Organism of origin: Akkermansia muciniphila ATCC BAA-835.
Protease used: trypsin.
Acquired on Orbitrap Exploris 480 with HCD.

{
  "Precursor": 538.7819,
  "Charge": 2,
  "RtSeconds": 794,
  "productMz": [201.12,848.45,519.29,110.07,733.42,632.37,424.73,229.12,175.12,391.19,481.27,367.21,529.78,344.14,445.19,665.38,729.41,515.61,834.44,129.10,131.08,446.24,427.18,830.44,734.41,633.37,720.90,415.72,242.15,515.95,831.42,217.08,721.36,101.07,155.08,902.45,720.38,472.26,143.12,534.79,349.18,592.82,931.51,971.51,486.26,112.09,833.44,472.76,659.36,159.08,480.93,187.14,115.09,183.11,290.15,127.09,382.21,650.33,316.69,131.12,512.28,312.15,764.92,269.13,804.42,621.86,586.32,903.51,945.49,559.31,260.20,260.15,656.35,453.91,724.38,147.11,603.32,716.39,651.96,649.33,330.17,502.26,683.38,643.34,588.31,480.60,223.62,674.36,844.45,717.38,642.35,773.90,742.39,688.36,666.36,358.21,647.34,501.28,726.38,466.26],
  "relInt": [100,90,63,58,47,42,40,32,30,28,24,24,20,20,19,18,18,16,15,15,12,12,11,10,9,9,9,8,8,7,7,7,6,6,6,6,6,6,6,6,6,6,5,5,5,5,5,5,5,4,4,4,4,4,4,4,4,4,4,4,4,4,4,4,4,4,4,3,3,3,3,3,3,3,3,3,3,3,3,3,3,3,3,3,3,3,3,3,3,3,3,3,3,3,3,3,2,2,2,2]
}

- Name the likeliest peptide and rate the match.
  DLDTLKTDR
Confidence in the match: confident, 99%

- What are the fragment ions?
  201.12 → a2+
848.45 → y7+
519.29 → y4+
733.42 → y6+
632.37 → y5+
424.73 → y7++
229.12 → b2+
175.12 → y1+
391.19 → y3+
481.27 → y8++
367.21 → y6++
529.78 → precursor-H2O++
344.14 → b3+
445.19 → b4+
427.18 → b4-H2O+
830.44 → y7-H2O+
415.72 → y7-H2O++
831.42 → y7-NH3+
217.08 → internal DT
902.45 → b8+
472.26 → y8-H2O++
112.09 → imm R-NH3
472.76 → y8-NH3++
290.15 → y2+
316.69 → y5++
312.15 → internal LDT-H2O
260.15 → y4++
716.39 → y6-NH3+
330.17 → internal LDT
502.26 → y4-NH3+
358.21 → y6-H2O++
501.28 → y4-H2O+

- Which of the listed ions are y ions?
  y1, y2, y3, y4, y5, y6, y7 and y8.